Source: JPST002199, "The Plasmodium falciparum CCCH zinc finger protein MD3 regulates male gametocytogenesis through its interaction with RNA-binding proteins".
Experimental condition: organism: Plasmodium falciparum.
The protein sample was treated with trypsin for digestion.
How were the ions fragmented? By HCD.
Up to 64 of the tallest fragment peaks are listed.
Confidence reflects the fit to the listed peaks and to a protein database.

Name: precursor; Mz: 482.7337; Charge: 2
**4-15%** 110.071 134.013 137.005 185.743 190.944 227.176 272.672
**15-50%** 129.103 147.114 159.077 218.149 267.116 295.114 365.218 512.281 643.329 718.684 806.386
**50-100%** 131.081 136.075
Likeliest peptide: SAYMFFAK (confident)
Modifications: none; Molecular formula: C47H65N9O11S; Calculated monoisotopic mass: 963.4524 Da; Precursor mass error: +0.4 ppm; Neutral mass: 963.453 Da; Cleavage: one end was not made by the enzyme; Stretches of unproven order: S1-A2
Labelled peaks:
147.114: y1 +K
218.149: y2 +A
365.218: y3 +F
512.281: y4 +F
643.329: y5 +M
806.386: y6 +Y
159.077: b2 +SA
129.103: y1-H2O
131.081: a2
136.075: immonium Y